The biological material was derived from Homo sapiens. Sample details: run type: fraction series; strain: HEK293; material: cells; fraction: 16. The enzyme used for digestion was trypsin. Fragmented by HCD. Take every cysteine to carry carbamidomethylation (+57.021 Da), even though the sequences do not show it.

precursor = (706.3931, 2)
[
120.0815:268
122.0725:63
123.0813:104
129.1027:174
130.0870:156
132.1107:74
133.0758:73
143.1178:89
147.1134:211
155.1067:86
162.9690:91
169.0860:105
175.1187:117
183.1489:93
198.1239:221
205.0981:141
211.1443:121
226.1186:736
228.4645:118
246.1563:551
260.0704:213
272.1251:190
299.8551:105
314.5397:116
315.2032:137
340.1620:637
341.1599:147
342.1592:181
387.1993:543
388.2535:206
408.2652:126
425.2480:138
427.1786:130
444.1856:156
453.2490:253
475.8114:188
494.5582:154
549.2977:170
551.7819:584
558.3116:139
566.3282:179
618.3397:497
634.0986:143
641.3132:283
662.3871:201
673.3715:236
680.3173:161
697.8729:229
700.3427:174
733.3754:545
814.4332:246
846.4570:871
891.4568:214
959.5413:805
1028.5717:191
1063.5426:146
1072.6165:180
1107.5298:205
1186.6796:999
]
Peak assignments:
y1-H2O: 129.10
y1-NH3: 130.09
y1: 147.11
a2: 198.12
b2: 226.12
b3: 340.16
y4: 388.25
a4: 425.25
b4: 453.25
b5-NH3: 549.30
b5: 566.33
y6: 618.34
b6-NH3: 662.39
precursor-NH3++: 697.87
y7: 733.38
y8: 846.46
y9: 959.54
b10-H2O: 1063.54
y10: 1072.62
y11: 1186.68
Proposed sequence: PQNLLIN[+0.9840]TEGAIK
Reliability: 99%
Runners-up: nothing close
Theoretical neutral mass: 1410.7718 Da | Explained intensity: 52% | Backbone bonds with an ion: 8 of 12 | Neutral mass: 1410.772 Da